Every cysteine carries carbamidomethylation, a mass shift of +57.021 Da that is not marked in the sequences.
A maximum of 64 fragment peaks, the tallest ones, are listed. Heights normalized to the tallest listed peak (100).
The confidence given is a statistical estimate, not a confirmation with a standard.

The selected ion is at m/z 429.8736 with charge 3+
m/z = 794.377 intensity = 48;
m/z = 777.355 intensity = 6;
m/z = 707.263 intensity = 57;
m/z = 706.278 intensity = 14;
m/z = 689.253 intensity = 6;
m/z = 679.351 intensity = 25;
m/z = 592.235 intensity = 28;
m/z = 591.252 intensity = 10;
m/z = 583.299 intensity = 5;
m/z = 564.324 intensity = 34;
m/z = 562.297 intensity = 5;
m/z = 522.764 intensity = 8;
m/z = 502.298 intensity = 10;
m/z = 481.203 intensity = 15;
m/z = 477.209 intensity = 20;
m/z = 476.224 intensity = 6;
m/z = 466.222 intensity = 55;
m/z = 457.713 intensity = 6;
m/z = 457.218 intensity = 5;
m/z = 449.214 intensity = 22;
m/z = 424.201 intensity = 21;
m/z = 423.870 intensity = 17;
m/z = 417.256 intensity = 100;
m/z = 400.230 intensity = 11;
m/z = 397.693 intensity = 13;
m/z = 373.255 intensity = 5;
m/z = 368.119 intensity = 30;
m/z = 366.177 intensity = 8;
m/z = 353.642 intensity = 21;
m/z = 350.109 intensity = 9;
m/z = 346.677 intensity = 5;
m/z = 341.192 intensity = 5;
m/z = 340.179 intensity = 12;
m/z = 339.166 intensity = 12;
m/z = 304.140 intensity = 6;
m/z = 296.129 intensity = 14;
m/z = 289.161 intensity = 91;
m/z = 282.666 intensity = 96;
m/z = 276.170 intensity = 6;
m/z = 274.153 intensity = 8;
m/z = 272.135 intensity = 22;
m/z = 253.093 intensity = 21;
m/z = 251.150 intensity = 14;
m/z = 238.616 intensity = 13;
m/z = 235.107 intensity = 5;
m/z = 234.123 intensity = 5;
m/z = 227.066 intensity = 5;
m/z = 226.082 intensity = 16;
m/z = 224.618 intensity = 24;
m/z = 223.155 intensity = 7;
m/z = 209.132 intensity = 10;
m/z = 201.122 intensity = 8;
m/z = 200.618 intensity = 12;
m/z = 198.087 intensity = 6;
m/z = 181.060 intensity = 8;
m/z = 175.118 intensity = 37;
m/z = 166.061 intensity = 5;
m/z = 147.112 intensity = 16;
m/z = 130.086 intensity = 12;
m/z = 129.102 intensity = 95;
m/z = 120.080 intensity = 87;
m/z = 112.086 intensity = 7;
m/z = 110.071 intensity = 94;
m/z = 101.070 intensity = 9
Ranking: {"QDLHDDFKNR": "confident, 99%"}
Mods: none; Elemental formula: C54H82N18O19; Calculated mass: 1286.6004 Da; Precursor error: -1.1 ppm; Intensity explained: 81%; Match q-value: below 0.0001; Observed mass: 1286.599 Da; Order not shown by the fragments: Q1-D2
Ion assignments:
ion	m/z
y1	175.118
y2	289.161
y3	417.256
y3++	209.132
y4	564.324
y4++	282.666
y5	679.351
y5++	340.179
y6	794.377
y6++	397.693
y7++	466.222
y8++	522.764
y2-NH3	272.135
y3-NH3	400.230
y3-NH3++	200.618
y4-NH3++	274.153
y6-NH3	777.355
y7-H2O++	457.218
y7-NH3++	457.713
b2-H2O	226.082
b2-NH3	227.066
b3-H2O	339.166
b4-H2O	476.224
b4-NH3	477.209
b4-H2O++	238.616
b5-H2O	591.252
b5-NH3	592.235
b5-H2O++	296.129
b6-H2O	706.278
b6-NH3	707.263
b6-H2O++	353.642
a1	101.070
p-H2O+++	423.870
p-NH3+++	424.201
LH-CO internal	223.155
LH internal	251.150
HD internal	253.093
FK internal	276.170
DLH internal	366.177
HDD internal	368.119
DLHD internal	481.203
immonium H	110.071
immonium R-NH3	112.086
immonium F	120.080

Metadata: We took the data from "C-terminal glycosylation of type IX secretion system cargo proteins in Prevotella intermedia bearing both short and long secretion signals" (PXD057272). The sample was prepared from Prevotella intermedia ATCC 25611 = DSM 20706. Recorded for this sample: strain: ATCC 25611; medium: brain-heart infusion and tryptic soy broth with hemin, vitamin K and cysteine; time: 24 h growth. Digested with trypsin. Measured on Orbitrap Fusion Lumos.